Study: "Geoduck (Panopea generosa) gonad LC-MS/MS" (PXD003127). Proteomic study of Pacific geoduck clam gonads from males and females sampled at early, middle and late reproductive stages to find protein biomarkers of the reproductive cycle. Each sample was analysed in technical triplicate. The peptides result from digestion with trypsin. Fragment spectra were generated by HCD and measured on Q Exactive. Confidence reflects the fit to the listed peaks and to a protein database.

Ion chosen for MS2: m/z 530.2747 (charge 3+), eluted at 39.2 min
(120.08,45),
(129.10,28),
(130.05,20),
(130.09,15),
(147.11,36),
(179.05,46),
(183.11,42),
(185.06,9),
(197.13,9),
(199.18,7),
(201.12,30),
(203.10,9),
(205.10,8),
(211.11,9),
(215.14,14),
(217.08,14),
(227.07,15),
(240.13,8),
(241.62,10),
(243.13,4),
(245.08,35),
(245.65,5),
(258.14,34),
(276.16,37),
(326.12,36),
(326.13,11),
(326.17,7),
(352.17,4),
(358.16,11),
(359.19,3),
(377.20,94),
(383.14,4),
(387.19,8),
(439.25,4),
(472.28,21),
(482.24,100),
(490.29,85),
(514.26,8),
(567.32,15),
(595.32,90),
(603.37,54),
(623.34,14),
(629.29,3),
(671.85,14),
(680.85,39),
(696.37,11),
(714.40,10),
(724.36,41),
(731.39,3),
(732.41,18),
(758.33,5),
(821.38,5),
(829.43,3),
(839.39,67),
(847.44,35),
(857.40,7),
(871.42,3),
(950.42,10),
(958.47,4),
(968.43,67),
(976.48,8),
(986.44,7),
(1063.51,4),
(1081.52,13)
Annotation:
| m/z | ion |
|---|---|
| 482.24 | b4-H2O |
| 377.20 | y3 |
| 595.32 | b5-H2O |
| 490.29 | y4 |
| 968.43 | b8-H2O |
| 839.39 | b7-H2O |
| 603.37 | y5 |
| 724.36 | b6-H2O |
| 680.85 | y11++ |
| 276.16 | y2 |
| 147.11 | y1 |
| 847.44 | y7 |
| 245.08 | internal ED |
| 258.14 | y2-H2O |
| 201.12 | a2 |
| 129.10 | y1-H2O |
| 472.28 | y4-H2O |
| 732.41 | y6 |
| 130.09 | y1-NH3 |
| 227.07 | internal ED-H2O |
| 215.14 | internal LT |
| 671.85 | y11-H2O++ |
| 217.08 | internal ED-CO |
| 623.34 | y10++ |
| 1081.52 | b9-H2O |
| 326.13 | b3-H2O |
| 358.16 | internal LED |
| 241.62 | b4-H2O++ |
| 714.40 | y6-H2O |
| 211.11 | b2-H2O |
| 197.13 | internal LT-H2O |
| 514.26 | internal DRLE |
| 976.48 | y8 |
| 986.44 | b8 |
| 857.40 | b7 |
| 245.65 | y4++ |
| 243.13 | internal LE |
| 958.47 | y8-H2O |
| 359.19 | y3-H2O |
| 829.43 | y7-H2O |
Top hit: EVDRLEDELLTEK
Posterior probability: 0.99
Molecular formula: C67H113N17O27 | Precursor error: +1.9 ppm | Explained intensity: 78% | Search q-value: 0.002